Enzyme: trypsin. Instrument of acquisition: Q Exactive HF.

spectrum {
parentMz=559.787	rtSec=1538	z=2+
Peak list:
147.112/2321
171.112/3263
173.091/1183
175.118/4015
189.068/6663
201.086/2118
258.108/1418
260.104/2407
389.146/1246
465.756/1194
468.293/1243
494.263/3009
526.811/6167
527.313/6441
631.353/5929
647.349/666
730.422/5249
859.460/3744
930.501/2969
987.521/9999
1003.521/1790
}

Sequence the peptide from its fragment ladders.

The precursor has m/z 559.787 and charge 2+, which gives a neutral mass of 1117.559 Da.

The y ladder begins at 19.018 (water plus a proton) and is read from the C-terminus:
y1 147.112: +128.094 = K
y 468.293: +321.181 = a gap that this step does not resolve
y 631.353: +163.060 = Y
y 730.422: +99.069 = V
y 859.460: +129.038 = E
y 930.501: +71.041 = A
y 987.521: +57.020 = G
Gap between the last y ion and the whole peptide (MH+): 131.05 = M

Series: b; read from: N-terminus; start: a proton (1.007):
b2 189.068: +188.061 = a gap that fits G + M, or S + T (order open)
b3 260.104: +71.036 = A
b4 389.146: +129.042 = E

The steps fix MGAEVY<321.181>K, where a mass stands for residues that they leave open.

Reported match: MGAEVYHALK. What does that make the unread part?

The gap of 321.181 is HAL, calculated 321.180.
Total: 1117.559 Da calculated, 1117.559 Da from the precursor.

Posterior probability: 0.99
Fragment matches: 987.52 y9 | 189.07 b2 | 631.35 y5 | 730.42 y6 | 859.46 y7 | 494.26 y9^2+ | 930.50 y8 | 260.10 b3 | 147.11 y1 | 201.09 internal-AE | 258.11 internal-GAE | 389.15 b4 | 468.29 y4 | 465.76 y8^2+ | 173.09 internal-AE-CO